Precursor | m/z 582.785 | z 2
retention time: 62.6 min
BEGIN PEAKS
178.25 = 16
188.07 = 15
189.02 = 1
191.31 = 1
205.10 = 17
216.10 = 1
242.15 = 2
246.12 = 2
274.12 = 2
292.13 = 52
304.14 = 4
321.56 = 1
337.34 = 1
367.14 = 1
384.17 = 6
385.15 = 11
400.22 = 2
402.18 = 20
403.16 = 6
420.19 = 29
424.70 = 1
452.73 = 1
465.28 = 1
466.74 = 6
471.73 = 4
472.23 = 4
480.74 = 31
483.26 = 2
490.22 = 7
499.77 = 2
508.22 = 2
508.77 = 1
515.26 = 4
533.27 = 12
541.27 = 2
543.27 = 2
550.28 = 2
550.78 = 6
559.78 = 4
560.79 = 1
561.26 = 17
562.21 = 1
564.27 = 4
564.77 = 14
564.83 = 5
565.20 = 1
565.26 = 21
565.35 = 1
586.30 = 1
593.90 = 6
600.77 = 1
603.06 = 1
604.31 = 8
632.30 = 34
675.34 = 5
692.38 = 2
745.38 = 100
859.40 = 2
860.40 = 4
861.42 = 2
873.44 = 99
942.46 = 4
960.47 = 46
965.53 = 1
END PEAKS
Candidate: RM(ox)WAAIQSW (0.99)
PTMs: oxidation on M2
Protein: Protein zer-1 homolog (ZER1, Q7Z7L7)
Residues: 662-670
Species: Homo sapiens
Precursor neutral mass: 1163.555 Da
Order not shown by the fragments: R1-M2
Labelled peaks: {"y1": 205.10, "QS internal": 216.10, "IQ internal": 242.15, "y2-H2O": 274.12, "y2": 292.13, "b2": 304.14, "AIQS internal": 400.22, "y3-H2O": 402.18, "y3-NH3": 403.16, "y3": 420.19, "b8-H2O++": 471.73, "b8-H2O++ isotope": 472.23, "b8++": 480.74, "b3": 490.22, "y4-H2O": 515.26, "y4": 533.27, "b4": 561.26, "y5-H2O": 586.30, "y5": 604.31, "b5": 632.30, "y6": 675.34, "b6": 745.38, "y7": 861.42, "b7": 873.44, "b8-H2O": 942.46, "b8": 960.47}

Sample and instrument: Organism(s): Homo sapiens. Sample conditions: material: CD34-enriched hematopoietic progenitor cells from mobilized blood; clinical group: benign (no hematological malignancy); extract: HLA class I peptides (W6/32 immunoaffinity); method: nano-LC-MS/MS, Orbitrap Fusion Lumos, CID, positive. Was there a digestion step? No, the peptides were measured without protease treatment. Fragmentation method: CID.